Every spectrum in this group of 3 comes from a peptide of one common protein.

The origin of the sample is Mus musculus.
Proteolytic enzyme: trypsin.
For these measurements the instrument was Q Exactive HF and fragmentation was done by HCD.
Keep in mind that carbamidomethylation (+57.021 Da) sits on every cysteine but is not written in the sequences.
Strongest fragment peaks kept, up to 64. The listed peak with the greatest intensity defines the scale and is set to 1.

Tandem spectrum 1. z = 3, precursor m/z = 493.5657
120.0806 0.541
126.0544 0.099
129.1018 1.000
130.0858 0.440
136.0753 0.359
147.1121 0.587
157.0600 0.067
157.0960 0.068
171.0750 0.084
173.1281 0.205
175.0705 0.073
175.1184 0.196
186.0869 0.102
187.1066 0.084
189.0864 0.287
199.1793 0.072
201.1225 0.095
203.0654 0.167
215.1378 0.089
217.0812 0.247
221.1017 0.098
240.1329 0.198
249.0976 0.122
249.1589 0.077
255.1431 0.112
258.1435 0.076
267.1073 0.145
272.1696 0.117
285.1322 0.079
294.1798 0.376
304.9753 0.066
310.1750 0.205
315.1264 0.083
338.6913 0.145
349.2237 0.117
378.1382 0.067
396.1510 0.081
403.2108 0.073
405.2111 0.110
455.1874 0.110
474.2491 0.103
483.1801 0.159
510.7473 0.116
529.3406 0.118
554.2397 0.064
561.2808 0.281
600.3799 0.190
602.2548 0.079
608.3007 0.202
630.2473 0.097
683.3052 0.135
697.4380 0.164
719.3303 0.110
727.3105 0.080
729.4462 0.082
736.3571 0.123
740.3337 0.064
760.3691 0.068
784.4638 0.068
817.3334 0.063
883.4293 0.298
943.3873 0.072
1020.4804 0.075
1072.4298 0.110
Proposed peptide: LSEEHFQGQEFK (near certain)
Ions assigned:
120.08 → immonium F
129.10 → y(1)-H2O
130.09 → y(1)-NH3
147.11 → y(1)
173.13 → a(2)
201.12 → b(2)
294.18 → y(2)
315.13 → int GQE
378.14 → int EEH-H2O
396.15 → int EEH
405.21 → y(3)-H2O
483.18 → int SEEH
510.75 → y(8)^2
608.30 → y(5)
683.31 → y(11)^2
719.33 → y(6)-NH3
736.36 → y(6)
883.43 → y(7)
1020.48 → y(8)

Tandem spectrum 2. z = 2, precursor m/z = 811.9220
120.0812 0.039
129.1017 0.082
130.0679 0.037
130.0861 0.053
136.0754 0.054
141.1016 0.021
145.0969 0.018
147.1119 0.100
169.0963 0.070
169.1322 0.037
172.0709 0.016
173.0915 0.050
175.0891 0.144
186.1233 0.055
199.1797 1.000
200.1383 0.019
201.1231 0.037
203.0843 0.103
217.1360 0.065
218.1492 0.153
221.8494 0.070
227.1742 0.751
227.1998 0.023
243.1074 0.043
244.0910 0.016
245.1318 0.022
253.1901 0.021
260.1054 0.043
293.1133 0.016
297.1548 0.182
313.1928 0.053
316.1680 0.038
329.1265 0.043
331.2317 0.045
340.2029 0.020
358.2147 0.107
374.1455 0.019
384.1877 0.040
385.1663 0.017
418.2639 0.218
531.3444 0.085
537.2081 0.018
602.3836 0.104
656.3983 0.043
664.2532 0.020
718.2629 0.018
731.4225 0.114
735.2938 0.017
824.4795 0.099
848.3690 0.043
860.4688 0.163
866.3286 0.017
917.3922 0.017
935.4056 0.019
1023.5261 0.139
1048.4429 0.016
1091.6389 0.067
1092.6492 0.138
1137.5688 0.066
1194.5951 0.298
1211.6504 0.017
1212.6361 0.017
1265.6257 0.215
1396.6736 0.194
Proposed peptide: LIMAGNYEEALSIAK (near certain)
Ions assigned:
129.10 → y(1)-H2O
130.09 → y(1)-NH3
136.08 → immonium Y
147.11 → y(1)
172.07 → int GN
175.09 → int MA-CO
199.18 → a(2)
200.14 → y(2)-H2O
201.12 → y(2)-NH3
203.08 → int MA
217.14 → int IM-CO
218.15 → y(2)
227.17 → b(2)
243.11 → int AGN
245.13 → int IM
260.11 → int MAG
293.11 → int YE
316.17 → int IMA
331.23 → y(3)
340.20 → b(3)-H2O
358.21 → b(3)
374.15 → int MAGN
418.26 → y(4)
531.34 → y(5)
602.38 → y(6)
731.42 → y(7)
860.47 → y(8)
1023.53 → y(9)
1137.57 → y(10)
1194.60 → y(11)
1265.63 → y(12)
1396.67 → y(13)

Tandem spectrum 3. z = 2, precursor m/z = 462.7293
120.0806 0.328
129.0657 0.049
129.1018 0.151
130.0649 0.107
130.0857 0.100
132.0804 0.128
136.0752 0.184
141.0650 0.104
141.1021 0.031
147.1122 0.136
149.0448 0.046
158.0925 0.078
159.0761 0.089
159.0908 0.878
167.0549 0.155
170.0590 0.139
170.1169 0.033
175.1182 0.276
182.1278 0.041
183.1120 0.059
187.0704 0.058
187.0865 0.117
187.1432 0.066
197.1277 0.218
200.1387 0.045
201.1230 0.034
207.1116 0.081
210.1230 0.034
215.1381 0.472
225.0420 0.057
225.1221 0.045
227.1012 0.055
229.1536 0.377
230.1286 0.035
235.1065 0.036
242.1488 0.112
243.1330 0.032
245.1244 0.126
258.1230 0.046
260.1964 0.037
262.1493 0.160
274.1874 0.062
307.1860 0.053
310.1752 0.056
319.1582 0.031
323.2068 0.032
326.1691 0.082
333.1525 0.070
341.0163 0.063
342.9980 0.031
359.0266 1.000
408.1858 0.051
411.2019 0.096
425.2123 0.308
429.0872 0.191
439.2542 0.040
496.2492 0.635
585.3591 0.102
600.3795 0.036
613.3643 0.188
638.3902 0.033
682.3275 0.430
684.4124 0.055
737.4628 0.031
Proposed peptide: ELWAYSR (near certain)
Ions assigned:
136.08 → immonium Y
158.09 → y(1)-NH3
159.09 → immonium W
175.12 → y(1)
207.11 → int AY-CO
215.14 → a(2)
225.12 → b(2)-H2O
230.13 → int WA-CO
235.11 → int AY
243.13 → b(2)
245.12 → y(2)-NH3
258.12 → int WA
262.15 → y(2)
333.15 → y(5)-NH3^2
408.19 → y(3)-NH3
411.20 → b(3)-H2O
425.21 → y(3)
496.25 → y(4)
682.33 → y(5)

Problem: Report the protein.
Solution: Methionine synthase (Mtr, A6H5Y3).

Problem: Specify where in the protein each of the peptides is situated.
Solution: LSEEHFQGQEFK (33-44), LIMAGNYEEALSIAK (377-391), ELWAYSR (1136-1142).

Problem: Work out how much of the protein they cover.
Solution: They account for 34 of the protein's 1253 residues (3%).